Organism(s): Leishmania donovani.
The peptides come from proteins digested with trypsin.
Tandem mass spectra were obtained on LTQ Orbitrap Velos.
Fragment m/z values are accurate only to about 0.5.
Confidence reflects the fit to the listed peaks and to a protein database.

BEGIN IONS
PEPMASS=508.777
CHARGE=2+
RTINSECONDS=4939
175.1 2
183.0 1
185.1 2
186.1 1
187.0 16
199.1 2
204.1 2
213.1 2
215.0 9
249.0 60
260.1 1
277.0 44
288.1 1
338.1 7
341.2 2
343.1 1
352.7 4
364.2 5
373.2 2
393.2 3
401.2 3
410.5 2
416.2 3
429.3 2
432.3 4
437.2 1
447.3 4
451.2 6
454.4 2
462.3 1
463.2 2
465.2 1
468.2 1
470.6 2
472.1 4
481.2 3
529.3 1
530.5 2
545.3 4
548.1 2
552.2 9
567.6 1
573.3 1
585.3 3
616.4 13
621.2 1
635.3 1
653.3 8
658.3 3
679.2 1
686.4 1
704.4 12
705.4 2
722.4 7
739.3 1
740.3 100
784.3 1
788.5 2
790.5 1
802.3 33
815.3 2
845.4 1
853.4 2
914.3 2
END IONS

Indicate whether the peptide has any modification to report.
No, none to report.

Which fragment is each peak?
y(1) (175.1), a(2) (249.0), b(2) (277.0), y(2) (338.1), b(3) (364.2), b(4)-H2O (447.3), y(3) (451.2), y(4) (552.2), y(5) (653.3), y(6)-H2O (722.4), y(6) (740.3)

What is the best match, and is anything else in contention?
YLSTTLYR
How sure: high

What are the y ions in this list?
y1, y2, y3, y4, y5 and y6.

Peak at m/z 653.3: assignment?
The peak at m/z 653.3 comes from y(5), that is, the last 5 residues (TTLYR), charge 1+.

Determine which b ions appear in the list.
b2 and b3.

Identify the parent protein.
cysteine synthase (CGC20_28120, A0A3S5H833), residues 307 to 314; number of other genes with the same peptide: 1.